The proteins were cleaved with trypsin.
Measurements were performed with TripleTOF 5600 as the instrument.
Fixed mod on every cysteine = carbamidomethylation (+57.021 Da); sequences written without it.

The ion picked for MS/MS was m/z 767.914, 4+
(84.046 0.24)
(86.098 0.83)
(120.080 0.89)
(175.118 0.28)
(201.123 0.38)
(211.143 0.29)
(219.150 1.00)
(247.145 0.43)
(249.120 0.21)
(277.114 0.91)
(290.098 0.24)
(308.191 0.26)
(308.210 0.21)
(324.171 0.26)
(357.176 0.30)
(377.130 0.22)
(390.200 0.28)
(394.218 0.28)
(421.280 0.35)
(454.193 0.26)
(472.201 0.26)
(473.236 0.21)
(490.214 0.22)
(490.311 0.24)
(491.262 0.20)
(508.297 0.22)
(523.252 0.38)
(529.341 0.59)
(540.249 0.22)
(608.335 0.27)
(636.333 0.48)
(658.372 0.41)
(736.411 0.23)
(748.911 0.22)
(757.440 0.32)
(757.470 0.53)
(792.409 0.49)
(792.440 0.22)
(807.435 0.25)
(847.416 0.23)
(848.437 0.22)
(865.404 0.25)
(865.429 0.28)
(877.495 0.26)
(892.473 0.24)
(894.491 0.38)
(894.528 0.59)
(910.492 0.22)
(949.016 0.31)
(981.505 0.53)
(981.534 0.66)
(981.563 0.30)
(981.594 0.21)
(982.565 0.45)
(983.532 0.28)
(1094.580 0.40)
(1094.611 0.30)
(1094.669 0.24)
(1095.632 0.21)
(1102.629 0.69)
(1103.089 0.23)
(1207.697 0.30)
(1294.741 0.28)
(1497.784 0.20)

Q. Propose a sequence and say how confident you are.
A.
1. FVFEITQPPLLSISSDSLLSHVEQLLR: 0.99

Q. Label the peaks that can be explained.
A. {"219.150": "a2", "277.114": "int(FE)", "120.080": "imm F", "86.098": "imm L/I", "1102.629": "y20²⁺", "981.534": "y8", "529.341": "y4", "894.528": "y7", "757.470": "y6", "792.409": "y14²⁺", "636.333": "b5", "247.145": "b2", "658.372": "y5", "201.123": "int(LS)", "523.252": "b4", "421.280": "int(PPLL)", "949.016": "y17²⁺", "357.176": "int(VEQ)", "1094.611": "y9", "1207.697": "y10", "211.143": "int(PL)", "1294.741": "y11", "390.200": "int(FEI)", "175.118": "y1", "865.429": "b7", "394.218": "b3", "877.495": "y7-NH3", "290.098": "int(SSD)", "892.473": "y16²⁺", "847.416": "b7-H2O", "377.130": "int(SSDS)", "748.911": "y13²⁺", "249.120": "int(FE-CO)"}

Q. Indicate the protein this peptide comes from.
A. Mitotic spindle assembly checkpoint protein MAD2B (MAD2L2, Q9UI95), residues 98 to 124.

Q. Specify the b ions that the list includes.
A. b2, b3, b4, b5 and b7.